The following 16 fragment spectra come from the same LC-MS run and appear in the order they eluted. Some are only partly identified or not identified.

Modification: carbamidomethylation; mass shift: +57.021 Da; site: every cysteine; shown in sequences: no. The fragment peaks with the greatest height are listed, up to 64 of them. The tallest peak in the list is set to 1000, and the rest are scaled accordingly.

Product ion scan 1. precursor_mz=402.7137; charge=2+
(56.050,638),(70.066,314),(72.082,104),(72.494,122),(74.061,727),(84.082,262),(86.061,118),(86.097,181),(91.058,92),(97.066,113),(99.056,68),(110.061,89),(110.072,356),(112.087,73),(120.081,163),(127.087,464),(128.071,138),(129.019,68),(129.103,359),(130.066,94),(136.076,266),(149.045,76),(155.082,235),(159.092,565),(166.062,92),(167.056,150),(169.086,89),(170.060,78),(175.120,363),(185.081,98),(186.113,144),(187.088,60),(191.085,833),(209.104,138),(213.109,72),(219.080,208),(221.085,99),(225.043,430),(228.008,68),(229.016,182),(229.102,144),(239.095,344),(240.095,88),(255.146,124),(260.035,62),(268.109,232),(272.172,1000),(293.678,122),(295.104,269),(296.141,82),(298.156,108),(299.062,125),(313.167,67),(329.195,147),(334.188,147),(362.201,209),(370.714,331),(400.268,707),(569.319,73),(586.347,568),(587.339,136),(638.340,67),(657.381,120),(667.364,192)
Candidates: unknown
Measured neutral mass: 803.413 Da

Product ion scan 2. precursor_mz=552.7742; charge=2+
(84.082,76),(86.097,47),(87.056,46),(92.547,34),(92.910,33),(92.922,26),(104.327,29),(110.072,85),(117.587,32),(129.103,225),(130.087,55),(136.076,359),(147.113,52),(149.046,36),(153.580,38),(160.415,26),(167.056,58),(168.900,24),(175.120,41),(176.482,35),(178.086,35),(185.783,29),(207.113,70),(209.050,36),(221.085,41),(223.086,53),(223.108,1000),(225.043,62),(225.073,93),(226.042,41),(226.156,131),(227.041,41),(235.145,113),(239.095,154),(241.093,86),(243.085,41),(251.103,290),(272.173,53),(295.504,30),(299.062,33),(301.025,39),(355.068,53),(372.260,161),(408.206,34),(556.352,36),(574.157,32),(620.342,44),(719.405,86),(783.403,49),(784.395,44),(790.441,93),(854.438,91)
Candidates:
  SYAYTM[+15.9949]PKK - 0.99
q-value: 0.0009 | Measured neutral mass: 1103.534 Da
Assigned peaks:
223.11 a2
136.08 immonium Y
251.10 b2
129.10 y1-18
372.26 y3
226.16 internal-PK
790.44 y7-64
854.44 y7
719.41 y6-64
84.08 immonium K-17
130.09 y1-17
147.11 y1
783.40 y6
620.34 y5

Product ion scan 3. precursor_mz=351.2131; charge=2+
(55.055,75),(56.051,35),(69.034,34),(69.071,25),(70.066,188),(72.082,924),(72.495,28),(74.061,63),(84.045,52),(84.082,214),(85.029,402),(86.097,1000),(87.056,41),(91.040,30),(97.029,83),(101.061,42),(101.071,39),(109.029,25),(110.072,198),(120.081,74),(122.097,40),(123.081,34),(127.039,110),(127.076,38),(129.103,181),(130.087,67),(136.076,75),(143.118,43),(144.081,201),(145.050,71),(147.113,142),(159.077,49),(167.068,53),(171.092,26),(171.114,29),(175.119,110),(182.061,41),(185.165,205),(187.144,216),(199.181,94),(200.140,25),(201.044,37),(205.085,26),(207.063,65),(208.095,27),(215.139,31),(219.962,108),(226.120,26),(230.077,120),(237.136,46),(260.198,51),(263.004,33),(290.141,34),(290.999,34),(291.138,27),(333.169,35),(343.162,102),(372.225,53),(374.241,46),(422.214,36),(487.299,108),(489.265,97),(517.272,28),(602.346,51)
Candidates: none found
Measured neutral mass: 700.412 Da

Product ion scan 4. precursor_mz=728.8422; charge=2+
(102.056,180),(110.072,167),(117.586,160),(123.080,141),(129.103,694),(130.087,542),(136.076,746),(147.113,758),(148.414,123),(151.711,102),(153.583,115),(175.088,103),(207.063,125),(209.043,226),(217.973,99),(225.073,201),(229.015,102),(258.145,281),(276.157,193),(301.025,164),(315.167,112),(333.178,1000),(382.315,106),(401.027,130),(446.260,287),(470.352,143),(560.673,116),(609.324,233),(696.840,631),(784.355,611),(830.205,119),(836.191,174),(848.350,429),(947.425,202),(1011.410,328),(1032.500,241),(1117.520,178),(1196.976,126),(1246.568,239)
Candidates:
  M[+15.9949]RQTAEDYLGEK - 0.90
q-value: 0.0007 | Measured neutral mass: 1455.670 Da
Assigned peaks:
333.18 y3
147.11 y1
136.08 immonium Y
129.10 y1-18
696.84 p-64^2
784.36 b7-64
130.09 y1-17
848.35 b7
1011.41 b8
446.26 y4
258.15 y2-18
1246.57 b11-64
609.32 y5
947.43 b8-64
276.16 y2
102.06 immonium E
1117.52 b10-64
315.17 y3-18

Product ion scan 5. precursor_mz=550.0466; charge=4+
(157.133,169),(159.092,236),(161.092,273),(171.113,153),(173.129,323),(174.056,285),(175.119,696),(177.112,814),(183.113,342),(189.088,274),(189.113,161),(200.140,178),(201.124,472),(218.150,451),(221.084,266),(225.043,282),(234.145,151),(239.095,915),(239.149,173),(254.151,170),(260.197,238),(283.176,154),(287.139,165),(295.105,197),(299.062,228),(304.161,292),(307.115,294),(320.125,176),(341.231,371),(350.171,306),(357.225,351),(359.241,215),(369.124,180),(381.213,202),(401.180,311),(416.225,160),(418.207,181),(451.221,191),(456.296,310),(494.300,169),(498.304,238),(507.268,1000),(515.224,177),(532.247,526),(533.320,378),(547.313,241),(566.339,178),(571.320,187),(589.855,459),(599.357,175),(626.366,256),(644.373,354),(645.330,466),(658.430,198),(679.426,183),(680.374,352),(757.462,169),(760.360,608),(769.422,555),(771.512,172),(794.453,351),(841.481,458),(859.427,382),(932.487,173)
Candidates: none found
Measured neutral mass: 2196.157 Da
Part of the spectrum fits: ALRPQIDKGNIMVDLNNER, charge 4, m/z 549.80; its peaks: y1 175.12, y2 304.16, b3 341.23, y3 418.21, y4 532.25, b5 566.34, y5 645.33, b6 679.43, y6 760.36, b7 794.45, y7 859.43

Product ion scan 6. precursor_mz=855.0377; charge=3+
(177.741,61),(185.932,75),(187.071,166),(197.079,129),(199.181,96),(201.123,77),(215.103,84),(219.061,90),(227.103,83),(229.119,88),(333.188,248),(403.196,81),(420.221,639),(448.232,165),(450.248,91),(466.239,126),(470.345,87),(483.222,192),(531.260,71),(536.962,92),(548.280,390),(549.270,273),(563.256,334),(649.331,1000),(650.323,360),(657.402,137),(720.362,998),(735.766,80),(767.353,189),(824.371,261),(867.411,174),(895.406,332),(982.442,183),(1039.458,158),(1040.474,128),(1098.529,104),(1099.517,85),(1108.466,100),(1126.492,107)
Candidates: no confident match
Measured neutral mass: 2562.091 Da

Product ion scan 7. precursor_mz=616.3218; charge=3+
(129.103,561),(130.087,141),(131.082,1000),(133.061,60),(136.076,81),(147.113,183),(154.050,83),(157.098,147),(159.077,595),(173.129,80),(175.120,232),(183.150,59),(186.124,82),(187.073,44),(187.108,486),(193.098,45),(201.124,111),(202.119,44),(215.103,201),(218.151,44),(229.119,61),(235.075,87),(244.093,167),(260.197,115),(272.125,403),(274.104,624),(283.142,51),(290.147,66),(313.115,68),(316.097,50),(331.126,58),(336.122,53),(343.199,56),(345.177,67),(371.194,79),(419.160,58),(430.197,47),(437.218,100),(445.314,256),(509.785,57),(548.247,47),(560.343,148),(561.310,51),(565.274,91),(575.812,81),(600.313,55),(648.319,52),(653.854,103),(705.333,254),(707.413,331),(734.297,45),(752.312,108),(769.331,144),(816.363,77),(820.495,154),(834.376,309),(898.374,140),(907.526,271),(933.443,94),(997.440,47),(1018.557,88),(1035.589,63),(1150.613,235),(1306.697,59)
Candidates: unknown
Measured neutral mass: 1845.944 Da
Part of the spectrum fits: SM[+15.9949]TTSLDVVEGM[+15.9949]QFDR, charge 3, m/z 616.61; its peaks: y1 175.12, b2 235.08, y2 290.15, b3 336.12, y4 565.27, b7 752.31, y6 769.33, y7 898.37, y8 997.44

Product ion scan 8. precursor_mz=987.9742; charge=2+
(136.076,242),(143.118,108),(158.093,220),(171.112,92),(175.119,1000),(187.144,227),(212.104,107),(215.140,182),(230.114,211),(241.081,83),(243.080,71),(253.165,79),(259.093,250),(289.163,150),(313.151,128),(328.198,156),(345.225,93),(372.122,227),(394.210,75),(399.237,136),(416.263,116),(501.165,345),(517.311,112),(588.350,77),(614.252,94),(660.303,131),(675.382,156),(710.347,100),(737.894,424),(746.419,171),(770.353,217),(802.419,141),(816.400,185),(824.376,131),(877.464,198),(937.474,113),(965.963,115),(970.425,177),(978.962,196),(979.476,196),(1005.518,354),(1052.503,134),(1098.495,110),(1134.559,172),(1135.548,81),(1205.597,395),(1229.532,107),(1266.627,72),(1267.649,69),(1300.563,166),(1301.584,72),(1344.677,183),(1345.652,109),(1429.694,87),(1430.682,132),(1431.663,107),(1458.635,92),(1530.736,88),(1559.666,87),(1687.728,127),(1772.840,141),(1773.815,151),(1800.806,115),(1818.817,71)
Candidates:
  [-17.0265]-QMEEIRAEQMASATAGLR - 0.99
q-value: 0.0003 | Measured neutral mass: 1973.934 Da
Assigned peaks:
175.12 y1
737.89 y14^2
1205.60 y12
1005.52 y10
501.17 b4
259.09 internal-EE
372.12 b3
158.09 y1-17
770.35 b6
230.11 internal-ASA
877.46 y9
978.96 p-18^2
1344.68 y13-17
970.43 b8
1134.56 y11
746.42 y8
1300.56 b11
675.38 y7
328.20 y3-17
802.42 y15^2
1772.84 a17
399.24 y4-17
1687.73 b16
416.26 y4
1800.81 b17
517.31 y5
1098.50 b9
143.12 internal-GL-28
1229.53 b10
212.10 internal-ASA-18
614.25 b5
345.23 y3
171.11 internal-GL
1458.64 b13
1559.67 b14
241.08 internal-EE-18
588.35 y6
243.08 b2
Probable second peptide in the scan: TITQTYTLDLNYGVTDR, charge 2, m/z 987.50; its peaks: b2 215.14, y6 710.35, y8 937.47, y9 1052.50, y11 1266.63, y12 1429.69

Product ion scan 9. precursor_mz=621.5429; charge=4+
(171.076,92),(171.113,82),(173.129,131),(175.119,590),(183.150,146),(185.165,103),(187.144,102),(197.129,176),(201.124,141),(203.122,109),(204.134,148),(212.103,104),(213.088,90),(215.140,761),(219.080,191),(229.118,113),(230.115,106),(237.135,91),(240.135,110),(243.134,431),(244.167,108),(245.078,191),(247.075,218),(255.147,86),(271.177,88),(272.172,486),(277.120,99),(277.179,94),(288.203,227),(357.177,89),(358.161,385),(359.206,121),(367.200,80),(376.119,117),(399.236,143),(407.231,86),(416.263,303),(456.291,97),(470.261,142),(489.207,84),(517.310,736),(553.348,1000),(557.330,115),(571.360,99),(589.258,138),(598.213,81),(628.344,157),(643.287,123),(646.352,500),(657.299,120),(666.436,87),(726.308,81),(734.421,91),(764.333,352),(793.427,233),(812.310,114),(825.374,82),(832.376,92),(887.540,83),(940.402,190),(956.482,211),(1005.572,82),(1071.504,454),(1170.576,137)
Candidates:
  LEDMVKDSEEHVDYFETQLR - 0.99
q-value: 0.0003 | Measured neutral mass: 2482.142 Da
Assigned peaks:
215.14 a2
517.31 y4
175.12 y1
646.35 y5
1071.50 y8
243.13 b2
358.16 b3
764.33 b13^2
416.26 y3
793.43 y6
288.20 y2
247.08 internal-DM
956.48 y7
245.08 internal-ED
219.08 internal-DM-28
628.34 y5-18
399.24 y3-17
1170.58 y9
657.30 b11^2
376.12 internal-EDM
230.12 internal-TQ
212.10 internal-TQ-18
277.12 internal-FE
237.14 internal-HV
271.18 y2-17
489.21 b4

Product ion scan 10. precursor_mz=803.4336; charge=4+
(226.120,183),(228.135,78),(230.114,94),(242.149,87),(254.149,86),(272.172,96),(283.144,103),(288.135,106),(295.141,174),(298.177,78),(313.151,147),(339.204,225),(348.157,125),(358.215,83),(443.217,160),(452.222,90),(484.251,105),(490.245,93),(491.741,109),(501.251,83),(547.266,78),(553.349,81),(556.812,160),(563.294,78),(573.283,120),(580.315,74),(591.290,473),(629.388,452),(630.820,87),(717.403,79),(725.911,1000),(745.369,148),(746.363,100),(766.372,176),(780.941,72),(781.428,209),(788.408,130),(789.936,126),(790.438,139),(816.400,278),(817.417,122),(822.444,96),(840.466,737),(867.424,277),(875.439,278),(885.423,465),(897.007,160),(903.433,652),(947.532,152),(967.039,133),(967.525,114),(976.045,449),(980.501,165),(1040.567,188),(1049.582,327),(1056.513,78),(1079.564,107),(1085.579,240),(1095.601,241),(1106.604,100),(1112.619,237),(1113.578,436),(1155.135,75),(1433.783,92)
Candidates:
  ARDFTPGASPLFGTLTQPLQPATVDIQGRR - 0.90
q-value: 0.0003 | Measured neutral mass: 3209.705 Da
Assigned peaks:
725.91 y13^2
840.47 y15^2
903.43 b9
591.29 b5
885.42 b9-18
629.39 y5
976.05 y18^2
1113.58 b11
1049.58 y19^2
875.44 a9
816.40 b8
1095.60 y10-17
1085.58 a11
1112.62 y10
339.20 internal-QPL
781.43 y14-17^2
1040.57 y19-18^2
226.12 internal-QP
443.22 b9-18^2
556.81 y10^2
897.01 y16^2
947.53 y17^2
745.37 b7
313.15 internal-PGAS
790.44 y14^2 isotope
967.04 y18-18^2
788.41 a8
789.94 y14^2
573.28 b5-18
967.53 y18-17^2
491.74 b10-18^2
230.11 internal-TQ
490.25 b4
1433.78 y13-17
452.22 b9^2
242.15 internal-LQ
630.82 b12^2
358.22 internal-PLF
717.40 y13-17^2
298.18 internal-SPL
563.29 a5
780.94 y14-18^2

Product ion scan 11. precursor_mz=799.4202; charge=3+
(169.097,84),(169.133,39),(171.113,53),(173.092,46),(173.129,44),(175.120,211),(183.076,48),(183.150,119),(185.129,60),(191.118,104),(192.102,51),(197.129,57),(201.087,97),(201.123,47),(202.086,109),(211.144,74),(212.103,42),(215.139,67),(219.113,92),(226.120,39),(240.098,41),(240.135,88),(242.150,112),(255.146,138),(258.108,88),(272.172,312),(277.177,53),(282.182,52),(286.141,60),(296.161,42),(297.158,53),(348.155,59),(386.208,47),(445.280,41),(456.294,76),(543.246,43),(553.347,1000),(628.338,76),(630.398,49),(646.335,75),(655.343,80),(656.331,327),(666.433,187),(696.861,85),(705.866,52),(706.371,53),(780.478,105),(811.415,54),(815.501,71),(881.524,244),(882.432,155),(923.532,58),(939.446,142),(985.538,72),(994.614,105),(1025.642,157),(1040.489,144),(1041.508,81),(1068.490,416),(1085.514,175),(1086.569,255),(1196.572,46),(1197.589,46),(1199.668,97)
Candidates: unknown
Measured neutral mass: 2395.239 Da

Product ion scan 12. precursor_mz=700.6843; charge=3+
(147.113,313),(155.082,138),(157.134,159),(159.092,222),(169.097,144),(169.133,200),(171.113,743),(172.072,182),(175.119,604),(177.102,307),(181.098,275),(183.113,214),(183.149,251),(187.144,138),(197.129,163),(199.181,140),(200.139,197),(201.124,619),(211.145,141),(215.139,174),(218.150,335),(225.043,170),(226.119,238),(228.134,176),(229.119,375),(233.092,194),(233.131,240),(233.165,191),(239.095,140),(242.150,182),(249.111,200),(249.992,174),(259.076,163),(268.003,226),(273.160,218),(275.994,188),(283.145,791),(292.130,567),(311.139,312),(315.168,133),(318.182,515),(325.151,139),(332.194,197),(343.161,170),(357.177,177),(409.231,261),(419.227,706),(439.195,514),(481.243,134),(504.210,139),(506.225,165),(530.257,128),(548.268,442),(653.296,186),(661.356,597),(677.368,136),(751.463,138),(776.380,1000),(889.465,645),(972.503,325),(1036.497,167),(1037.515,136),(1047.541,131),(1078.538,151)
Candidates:
  AVFYQVDLQM[+15.9949]IDLESNAK - 0.99
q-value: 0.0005 | Measured neutral mass: 2099.031 Da
Assigned peaks:
776.38 y7
171.11 b2
419.23 y4
889.47 y8
201.12 y2-17
661.36 y6
318.18 b3
439.20 internal-FYQ
548.27 y5
218.15 y2
972.50 y9-64
147.11 y1
200.14 y2-18
332.19 y3
357.18 internal-DLQ
343.16 internal-QVD
1036.50 y9
506.23 internal-YQVD
504.21 internal-DLQM[+15.9949]
481.24 b4
315.17 y3-17
530.26 y5-18

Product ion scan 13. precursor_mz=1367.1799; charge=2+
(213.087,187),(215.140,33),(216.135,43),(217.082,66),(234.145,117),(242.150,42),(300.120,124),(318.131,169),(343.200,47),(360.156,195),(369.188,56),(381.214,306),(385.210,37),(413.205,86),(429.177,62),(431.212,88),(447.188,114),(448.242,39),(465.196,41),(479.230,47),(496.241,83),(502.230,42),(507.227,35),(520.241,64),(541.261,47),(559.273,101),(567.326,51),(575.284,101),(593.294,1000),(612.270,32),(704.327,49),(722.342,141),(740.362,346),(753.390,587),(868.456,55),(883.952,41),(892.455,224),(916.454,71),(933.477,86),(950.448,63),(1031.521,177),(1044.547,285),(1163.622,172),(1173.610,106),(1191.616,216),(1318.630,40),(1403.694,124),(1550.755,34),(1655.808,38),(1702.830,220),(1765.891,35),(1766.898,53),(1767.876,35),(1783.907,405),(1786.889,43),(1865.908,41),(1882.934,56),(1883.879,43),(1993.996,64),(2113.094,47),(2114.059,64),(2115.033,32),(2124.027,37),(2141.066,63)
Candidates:
  TDTLQYLDPRDVVADYKFPDFSK - 0.99
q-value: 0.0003 | Measured neutral mass: 2732.345 Da
Assigned peaks:
593.29 y5
1783.91 y15
740.36 y6
381.21 y3
892.46 y15^2
1702.83 b15
360.16 internal-FPD
213.09 internal-DP
1031.52 y8
318.13 b3
722.34 b6
300.12 b3-18
234.15 y2
447.19 internal-PDFS
575.28 y5-18
559.27 b5
431.21 b4
413.21 b4-18
496.24 y4
217.08 b2
520.24 internal-QYLD
1994.00 b17
2141.07 b18
950.45 b8
369.19 internal-DPR
868.46 y7
1766.90 y15-18 isotope
567.33 internal-PRDVV
704.33 b6-18
541.26 b5-18
343.20 internal-TLQ
216.14 y2-18
242.15 internal-LQ
1865.91 b16
1318.63 b11
2124.03 b18-17
385.21 internal-DVVA
1765.89 y15-18
507.23 internal-FPDF
215.14 internal-TL

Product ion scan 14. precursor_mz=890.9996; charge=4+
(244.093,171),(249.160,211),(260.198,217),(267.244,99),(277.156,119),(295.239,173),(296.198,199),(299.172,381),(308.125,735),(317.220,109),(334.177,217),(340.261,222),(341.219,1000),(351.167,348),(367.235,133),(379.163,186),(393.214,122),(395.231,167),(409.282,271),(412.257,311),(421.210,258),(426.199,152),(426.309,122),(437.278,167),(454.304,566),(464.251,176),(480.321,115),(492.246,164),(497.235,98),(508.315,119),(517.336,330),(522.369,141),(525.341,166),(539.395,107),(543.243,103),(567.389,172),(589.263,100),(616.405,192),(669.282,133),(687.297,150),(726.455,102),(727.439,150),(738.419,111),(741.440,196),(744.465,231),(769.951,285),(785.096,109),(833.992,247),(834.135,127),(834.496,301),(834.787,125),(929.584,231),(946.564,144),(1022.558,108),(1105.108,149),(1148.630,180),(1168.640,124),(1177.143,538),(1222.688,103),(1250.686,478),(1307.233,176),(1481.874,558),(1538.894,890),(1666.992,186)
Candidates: unassigned
Measured neutral mass: 3559.969 Da

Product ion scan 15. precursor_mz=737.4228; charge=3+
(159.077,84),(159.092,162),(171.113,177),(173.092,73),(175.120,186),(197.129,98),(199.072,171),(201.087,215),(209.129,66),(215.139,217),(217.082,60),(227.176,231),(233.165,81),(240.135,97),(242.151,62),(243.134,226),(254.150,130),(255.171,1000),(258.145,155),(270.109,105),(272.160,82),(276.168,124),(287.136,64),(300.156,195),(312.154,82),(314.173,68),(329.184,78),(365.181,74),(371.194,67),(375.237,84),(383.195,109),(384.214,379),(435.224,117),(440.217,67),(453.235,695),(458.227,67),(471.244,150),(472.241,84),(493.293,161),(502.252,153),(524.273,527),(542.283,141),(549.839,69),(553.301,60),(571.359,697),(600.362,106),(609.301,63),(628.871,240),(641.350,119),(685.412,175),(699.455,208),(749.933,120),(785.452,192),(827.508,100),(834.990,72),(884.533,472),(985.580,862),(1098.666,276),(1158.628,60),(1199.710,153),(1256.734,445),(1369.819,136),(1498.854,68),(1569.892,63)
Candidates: not identified
Measured neutral mass: 2209.247 Da

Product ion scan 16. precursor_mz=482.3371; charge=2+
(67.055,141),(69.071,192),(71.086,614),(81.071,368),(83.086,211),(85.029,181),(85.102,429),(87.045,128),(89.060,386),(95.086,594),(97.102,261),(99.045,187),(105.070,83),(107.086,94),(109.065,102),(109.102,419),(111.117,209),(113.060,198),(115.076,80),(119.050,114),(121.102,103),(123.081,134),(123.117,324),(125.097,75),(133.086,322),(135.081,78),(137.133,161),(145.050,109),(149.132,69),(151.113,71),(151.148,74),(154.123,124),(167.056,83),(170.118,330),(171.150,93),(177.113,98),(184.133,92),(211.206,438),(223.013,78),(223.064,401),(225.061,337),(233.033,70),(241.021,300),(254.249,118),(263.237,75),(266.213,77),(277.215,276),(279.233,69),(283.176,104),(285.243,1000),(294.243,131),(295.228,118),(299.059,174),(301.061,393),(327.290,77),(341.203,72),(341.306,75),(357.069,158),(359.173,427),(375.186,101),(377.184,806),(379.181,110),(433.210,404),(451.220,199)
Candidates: unassigned
Measured neutral mass: 962.660 Da

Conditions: Organism(s): Nitrospira moscoviensis. Digest: trypsin. Data acquired on Q Exactive.